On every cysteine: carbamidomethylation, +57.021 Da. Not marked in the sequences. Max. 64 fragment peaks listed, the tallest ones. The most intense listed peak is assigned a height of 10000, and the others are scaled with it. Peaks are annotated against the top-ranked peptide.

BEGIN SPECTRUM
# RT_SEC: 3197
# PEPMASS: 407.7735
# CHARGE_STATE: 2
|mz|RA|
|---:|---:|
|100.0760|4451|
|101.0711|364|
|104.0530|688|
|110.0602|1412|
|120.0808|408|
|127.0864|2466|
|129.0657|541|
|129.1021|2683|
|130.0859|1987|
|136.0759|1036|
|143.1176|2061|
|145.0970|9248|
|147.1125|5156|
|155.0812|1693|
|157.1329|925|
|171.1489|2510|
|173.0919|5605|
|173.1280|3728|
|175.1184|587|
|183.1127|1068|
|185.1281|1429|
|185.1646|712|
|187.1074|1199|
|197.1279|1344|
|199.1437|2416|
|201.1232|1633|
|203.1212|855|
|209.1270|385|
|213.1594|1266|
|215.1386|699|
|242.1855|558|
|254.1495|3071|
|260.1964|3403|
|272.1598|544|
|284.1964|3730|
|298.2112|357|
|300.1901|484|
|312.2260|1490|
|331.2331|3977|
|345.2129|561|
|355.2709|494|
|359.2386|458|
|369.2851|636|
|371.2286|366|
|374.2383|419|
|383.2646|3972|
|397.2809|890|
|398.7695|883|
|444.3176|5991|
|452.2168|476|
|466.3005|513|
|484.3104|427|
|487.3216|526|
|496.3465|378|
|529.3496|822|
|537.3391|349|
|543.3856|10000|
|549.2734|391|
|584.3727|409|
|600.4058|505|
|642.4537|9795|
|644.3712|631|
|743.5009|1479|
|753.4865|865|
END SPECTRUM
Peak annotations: {"y1-H2O": 129.1021, "y1-NH3": 130.0859, "a2": 145.0970, "y1": 147.1125, "b2-H2O": 155.0812, "int. IA-CO": 157.1329, "int. VV-CO": 171.1489, "b2": 173.0919, "int. TV-CO": 173.1280, "int. TV-H2O": 183.1127, "int. IA": 185.1281, "int. VI-CO": 185.1646, "int. VV": 199.1437, "int. TV": 201.1232, "int. VI": 213.1594, "y2-H2O": 242.1855, "b3-H2O": 254.1495, "y2": 260.1964, "b3": 272.1598, "int. VIA": 284.1964, "int. IAI": 298.2112, "int. TVV": 300.1901, "int. VVI": 312.2260, "y3": 331.2331, "b4": 371.2286, "int. VVIA": 383.2646, "int. VIAI": 397.2809, "precursor-H2O++": 398.7695, "y4": 444.3176, "b5-H2O": 466.3005, "b5": 484.3104, "b6-H2O": 537.3391, "y5": 543.3856, "y6": 642.4537, "y7": 743.5009}
Suggested sequence: ATVVIAIK (prob. 99%)
Formula: C38H71N9O10 | Precursor mass error: +0.1 ppm | Backbone bonds with an ion: 7 of 7 | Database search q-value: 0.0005 | Neutral mass: 813.532 Da

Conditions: The sample comes from Marchantia polymorpha. Sample details: run type: fraction series; material: thallus with rhizoids; pooled conditions: Tak-1, Tak-2, Mpfer-1, Mpmri-1; extract: strong cation exchange fractionation; fraction: SCX fraction 5. Proteins were digested with trypsin. For these measurements the instrument was Q Exactive Plus and fragmentation was done by HCD.